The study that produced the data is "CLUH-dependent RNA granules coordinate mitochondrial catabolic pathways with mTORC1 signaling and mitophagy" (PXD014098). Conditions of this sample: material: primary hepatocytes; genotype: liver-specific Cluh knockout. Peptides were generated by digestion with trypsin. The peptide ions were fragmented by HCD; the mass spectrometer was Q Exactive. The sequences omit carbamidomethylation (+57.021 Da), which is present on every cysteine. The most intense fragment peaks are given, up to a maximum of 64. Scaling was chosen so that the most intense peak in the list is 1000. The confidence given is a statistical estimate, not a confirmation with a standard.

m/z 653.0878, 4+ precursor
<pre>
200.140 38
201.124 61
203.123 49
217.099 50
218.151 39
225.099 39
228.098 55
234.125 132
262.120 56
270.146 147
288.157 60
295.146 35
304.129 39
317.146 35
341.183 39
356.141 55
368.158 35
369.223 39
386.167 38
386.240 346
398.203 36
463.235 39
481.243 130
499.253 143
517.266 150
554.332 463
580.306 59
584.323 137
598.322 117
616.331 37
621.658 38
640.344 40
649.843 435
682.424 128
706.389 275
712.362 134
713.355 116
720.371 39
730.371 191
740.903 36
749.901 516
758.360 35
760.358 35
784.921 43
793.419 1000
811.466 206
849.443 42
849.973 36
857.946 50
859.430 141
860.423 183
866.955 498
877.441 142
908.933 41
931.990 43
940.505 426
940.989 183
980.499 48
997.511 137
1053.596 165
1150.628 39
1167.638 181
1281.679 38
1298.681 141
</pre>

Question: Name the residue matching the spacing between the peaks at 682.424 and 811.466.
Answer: The gap amounts to 129.042; the matching residue is glutamate (E) at residue mass 129.043.

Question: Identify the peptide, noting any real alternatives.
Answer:
1) SAGTSLVNFFSSLMNLEEKPAPAAK (prob. 99%)

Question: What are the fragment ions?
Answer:
y2-H2O: 200.14
y2-NH3: 201.12
y2: 218.15
int(NF-CO): 234.13
int(NF): 262.12
int(SSL-H2O): 270.15
int(SSL): 288.16
int(FF): 295.15
b4: 317.15
b5-H2O: 386.17
y4: 386.24
b6-H2O: 499.25
b6: 517.27
y6: 554.33
y11++: 584.32
b7-H2O: 598.32
b7: 616.33
y12++: 649.84
y7: 682.42
y13++: 706.39
b8-H2O: 712.36
b8-NH3: 713.36
b8: 730.37
y14-H2O++: 740.90
y14++: 749.90
y15++: 793.42
y8: 811.47
a9: 849.44
y16-H2O++: 857.95
b9-H2O: 859.43
b9-NH3: 860.42
y16++: 866.96
b9: 877.44
y9: 940.51
y18++: 997.51
y10: 1053.60
y11-NH3: 1150.63
y11: 1167.64
y12: 1298.68